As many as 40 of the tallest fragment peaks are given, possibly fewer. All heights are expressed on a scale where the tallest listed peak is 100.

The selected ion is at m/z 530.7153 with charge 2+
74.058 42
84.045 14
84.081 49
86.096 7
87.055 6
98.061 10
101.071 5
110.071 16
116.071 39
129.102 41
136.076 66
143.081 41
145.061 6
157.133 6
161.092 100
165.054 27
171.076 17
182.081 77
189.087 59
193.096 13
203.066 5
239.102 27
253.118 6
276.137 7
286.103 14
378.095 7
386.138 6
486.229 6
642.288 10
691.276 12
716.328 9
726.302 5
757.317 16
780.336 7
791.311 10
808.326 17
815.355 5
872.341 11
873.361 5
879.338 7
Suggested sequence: TSDDM(ox)KNAY - 99%
Chemical formula: C42H65N11O19S
Error: -1.7 ppm
Backbone bonds with an ion: 5 of 8
Protein: FAST kinase domain-containing protein 2, mitochondrial (FASTKD2, Q9NYY8)
Residues: 530-538
Species: Homo sapiens
Precursor neutral mass: 1059.416 Da
Order taken from the database: T1-S2, M5-N7
Ion assignments:
84.08	K-NH3 immonium
87.06	N immonium
136.08	Y immonium
161.09	a2
171.08	b2-H2O
182.08	y1
189.09	b2
203.07	SD internal
253.12	y2
276.14	M(ox)K internal
286.10	b3-H2O
378.10	DDM(ox) internal
642.29	y5
757.32	y6
808.33	b7
815.36	b8-CH4SO
872.34	y7
879.34	b8

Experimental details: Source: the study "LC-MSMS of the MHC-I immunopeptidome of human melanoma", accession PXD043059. Organism of origin: Homo sapiens. Conditions of this sample: extract: MHC class I immunoprecipitated peptides. Protease: none. Note that the instrument was orbitrap.